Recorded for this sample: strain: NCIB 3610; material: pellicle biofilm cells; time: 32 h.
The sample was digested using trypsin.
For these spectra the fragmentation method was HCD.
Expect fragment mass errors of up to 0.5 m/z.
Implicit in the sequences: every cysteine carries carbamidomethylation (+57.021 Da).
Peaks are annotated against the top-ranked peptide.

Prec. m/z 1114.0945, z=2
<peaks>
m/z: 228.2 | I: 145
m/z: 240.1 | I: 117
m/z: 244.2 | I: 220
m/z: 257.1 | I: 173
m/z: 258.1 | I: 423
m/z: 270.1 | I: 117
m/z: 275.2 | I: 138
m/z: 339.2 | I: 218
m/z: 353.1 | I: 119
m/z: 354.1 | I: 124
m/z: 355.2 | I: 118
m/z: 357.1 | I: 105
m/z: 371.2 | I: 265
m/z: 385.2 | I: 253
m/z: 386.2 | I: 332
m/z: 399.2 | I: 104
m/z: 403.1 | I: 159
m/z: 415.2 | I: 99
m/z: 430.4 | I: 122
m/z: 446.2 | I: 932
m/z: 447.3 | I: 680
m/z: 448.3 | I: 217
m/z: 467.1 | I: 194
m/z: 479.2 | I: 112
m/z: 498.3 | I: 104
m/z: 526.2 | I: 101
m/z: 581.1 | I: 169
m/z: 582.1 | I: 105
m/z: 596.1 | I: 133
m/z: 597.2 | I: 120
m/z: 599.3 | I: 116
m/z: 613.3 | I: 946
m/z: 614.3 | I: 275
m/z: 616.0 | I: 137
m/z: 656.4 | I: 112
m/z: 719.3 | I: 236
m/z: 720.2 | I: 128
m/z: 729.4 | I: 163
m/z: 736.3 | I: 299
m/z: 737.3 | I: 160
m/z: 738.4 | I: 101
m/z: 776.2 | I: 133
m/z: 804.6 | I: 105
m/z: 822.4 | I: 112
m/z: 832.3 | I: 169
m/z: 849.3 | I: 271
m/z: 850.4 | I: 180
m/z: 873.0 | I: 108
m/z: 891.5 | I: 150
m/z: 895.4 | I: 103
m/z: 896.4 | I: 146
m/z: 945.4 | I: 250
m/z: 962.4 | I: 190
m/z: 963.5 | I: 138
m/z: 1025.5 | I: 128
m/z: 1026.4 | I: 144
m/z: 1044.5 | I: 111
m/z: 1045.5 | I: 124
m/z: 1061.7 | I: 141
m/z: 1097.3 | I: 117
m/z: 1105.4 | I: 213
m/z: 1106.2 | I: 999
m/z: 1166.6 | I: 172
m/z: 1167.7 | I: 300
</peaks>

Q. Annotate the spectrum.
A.
ion	m/z
y5	613.3
b2	258.1
y3-NH3	386.2
b6	736.3
y5 isotope	614.3
b7	849.3
b3	371.2
y3-H2O	385.2
b8-NH3	945.4
b6-NH3	719.3
b4-NH3	467.1
b8	962.4
b7 isotope	850.4
y2-H2O	257.1
y9	1166.6
b5-H2O	581.1
b7-NH3	832.3
b6 isotope	737.3
y3	403.1
b9	1061.7
y2	275.2
b8 isotope	963.5
y6	776.2
b6-NH3 isotope	720.2
b3-NH3	354.1
b3-H2O	353.1
b2-H2O	240.1
b5	599.3
b9-NH3	1044.5
y4-H2O	498.3

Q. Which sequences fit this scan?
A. QELIDHIIVFENYPLQQK - 0.99

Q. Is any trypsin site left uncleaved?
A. No.

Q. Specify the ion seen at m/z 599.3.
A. Identity of m/z 599.3: b5 - the first 5 residues (QELID), charge 1+.

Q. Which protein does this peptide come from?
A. Plipastatin synthase subunit E (ppsE, O31827), residues 355 to 372.